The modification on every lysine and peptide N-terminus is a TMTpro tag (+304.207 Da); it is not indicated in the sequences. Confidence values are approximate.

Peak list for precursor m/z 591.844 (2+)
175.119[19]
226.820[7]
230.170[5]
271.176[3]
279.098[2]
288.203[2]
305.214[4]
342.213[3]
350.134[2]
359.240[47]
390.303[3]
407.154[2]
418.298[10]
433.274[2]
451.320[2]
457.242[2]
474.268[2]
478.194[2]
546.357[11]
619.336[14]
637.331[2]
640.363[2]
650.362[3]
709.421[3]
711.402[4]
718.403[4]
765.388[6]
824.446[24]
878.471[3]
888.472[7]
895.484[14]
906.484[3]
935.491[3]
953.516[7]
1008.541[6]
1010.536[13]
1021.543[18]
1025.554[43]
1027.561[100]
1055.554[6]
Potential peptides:
* LQYDALR	very strong, 99%
Chemical formula: C47[13C]7H88N12[15N]2O15 | Theoretical neutral mass: 1181.6729 Da | Intensity explained: 39% | Cleavages seen: 6 of 6 | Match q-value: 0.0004 | Neutral mass: 1181.673 Da | Residues the ladder does not order: none
Assigned peaks:
| m/z | ion |
|---|---|
| 175.119 | y_1 |
| 288.203 | y_2 |
| 359.240 | y_3 |
| 474.268 | y_4 |
| 637.331 | y_5 |
| 765.388 | y_6 |
| 418.298 | b_1 |
| 546.357 | b_2 |
| 709.421 | b_3 |
| 824.446 | b_4 |
| 895.484 | b_5 |
| 271.176 | y_2-17 |
| 342.213 | y_3-17 |
| 457.242 | y_4-17 |
| 390.303 | a_1 |
| 350.134 | int. YDA |
| 407.154 | int. QYD |
| 478.194 | int. QYDA |
| 305.214 | cleaved tag |

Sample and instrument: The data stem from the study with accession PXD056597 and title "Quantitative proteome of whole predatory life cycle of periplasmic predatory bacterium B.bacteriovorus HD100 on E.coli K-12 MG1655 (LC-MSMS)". Origin (species): Bdellovibrio bacteriovorus HD100. The sample: strain: HD100 and K-12 MG1655; material: cell pellet; genotype: wild type; medium: Ca/HEPES buffer. Protein cleavage by trypsin. The peptides were measured on Orbitrap Fusion Lumos.